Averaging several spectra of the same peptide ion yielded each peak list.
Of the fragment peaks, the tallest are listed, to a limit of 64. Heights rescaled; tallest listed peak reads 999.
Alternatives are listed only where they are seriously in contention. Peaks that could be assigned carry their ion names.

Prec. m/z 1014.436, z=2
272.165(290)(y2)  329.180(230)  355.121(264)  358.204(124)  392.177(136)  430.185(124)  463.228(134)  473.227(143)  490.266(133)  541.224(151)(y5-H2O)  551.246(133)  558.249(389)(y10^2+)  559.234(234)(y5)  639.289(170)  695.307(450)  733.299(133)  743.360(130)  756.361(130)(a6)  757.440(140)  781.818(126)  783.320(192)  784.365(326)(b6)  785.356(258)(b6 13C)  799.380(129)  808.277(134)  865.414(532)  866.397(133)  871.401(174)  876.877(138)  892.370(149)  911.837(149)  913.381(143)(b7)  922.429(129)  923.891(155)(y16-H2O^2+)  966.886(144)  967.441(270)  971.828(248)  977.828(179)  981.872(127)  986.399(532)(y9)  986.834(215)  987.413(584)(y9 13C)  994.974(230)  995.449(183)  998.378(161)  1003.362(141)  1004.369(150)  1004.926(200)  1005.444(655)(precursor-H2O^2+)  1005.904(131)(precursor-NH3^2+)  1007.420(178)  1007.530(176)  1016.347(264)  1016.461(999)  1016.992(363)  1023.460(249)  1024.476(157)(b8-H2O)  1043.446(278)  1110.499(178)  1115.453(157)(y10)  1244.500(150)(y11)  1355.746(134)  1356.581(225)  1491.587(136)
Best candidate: YNLFM(ox)VEEPNSEGDDPR (0.90)
PTMs: oxidation on M5
Elemental formula: C86H126N22O33S
Calculated monoisotopic mass: 2026.8578 Da
Bond coverage: 5 of 16
Order not shown by the fragments: Y1-V6, P9-E12, G13-D15, P16-R17

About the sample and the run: The sample was sourced from Zea mays. Precursors were fragmented using CID.